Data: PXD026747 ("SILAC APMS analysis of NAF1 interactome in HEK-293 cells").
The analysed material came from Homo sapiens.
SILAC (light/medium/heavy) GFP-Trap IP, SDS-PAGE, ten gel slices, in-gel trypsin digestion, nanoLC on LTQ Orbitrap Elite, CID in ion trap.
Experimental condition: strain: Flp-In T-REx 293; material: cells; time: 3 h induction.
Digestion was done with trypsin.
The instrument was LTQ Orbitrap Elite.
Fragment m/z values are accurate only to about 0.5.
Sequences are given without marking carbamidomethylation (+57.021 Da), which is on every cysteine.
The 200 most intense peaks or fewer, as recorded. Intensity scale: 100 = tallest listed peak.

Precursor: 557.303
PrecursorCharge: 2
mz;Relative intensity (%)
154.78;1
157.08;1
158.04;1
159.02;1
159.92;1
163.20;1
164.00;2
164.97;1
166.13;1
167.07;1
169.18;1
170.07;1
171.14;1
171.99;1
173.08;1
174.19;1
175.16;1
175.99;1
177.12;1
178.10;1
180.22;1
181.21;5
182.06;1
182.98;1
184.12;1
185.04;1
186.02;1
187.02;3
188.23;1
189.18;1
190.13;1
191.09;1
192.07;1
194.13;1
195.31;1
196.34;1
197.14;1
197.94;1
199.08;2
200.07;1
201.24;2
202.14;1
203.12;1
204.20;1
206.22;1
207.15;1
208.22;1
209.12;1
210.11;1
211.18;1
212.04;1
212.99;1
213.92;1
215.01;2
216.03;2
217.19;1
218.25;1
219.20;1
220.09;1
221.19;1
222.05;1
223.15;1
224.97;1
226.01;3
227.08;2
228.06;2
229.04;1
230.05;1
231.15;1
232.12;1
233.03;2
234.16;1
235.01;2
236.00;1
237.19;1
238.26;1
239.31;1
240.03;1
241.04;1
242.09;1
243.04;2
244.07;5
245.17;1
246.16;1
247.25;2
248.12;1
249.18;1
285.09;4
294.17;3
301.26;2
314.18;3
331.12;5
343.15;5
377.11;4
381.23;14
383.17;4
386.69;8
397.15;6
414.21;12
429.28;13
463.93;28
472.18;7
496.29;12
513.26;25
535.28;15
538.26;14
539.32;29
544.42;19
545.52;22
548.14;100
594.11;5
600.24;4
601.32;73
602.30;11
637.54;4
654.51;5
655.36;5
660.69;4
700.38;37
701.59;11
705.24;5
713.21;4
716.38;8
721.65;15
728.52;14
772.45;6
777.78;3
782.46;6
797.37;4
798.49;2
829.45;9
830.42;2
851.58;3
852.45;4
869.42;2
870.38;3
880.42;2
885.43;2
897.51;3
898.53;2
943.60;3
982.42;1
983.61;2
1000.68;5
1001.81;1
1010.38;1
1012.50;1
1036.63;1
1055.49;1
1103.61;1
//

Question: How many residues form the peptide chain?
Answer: It has 10 residues.

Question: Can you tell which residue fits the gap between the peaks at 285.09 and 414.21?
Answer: A residue mass of 129.04, that of glutamate (E), matches the observed gap of 129.12.

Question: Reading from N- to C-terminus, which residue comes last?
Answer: R = arginine.

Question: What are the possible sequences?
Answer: {"LGNEVGYSIR[Label:13C(6)]": "99%"}

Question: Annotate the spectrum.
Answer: 548.14 is precursor-H2O²⁺ | 601.32 is y5 | 700.38 is y6 | 513.26 is b5 | 544.42 is y4 | 381.23 is y3 | 496.29 is b5-NH3 | 414.21 is b4 | 602.30 is y5 iso1 | 829.45 is y7 | 716.38 is b7-NH3 | 397.15 is b4-NH3 | 181.21 is y1 | 285.09 is b3 | 294.17 is y2 | 943.60 is y8 | 830.42 is y7 iso1 | 301.26 is y5²⁺

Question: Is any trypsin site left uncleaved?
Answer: None.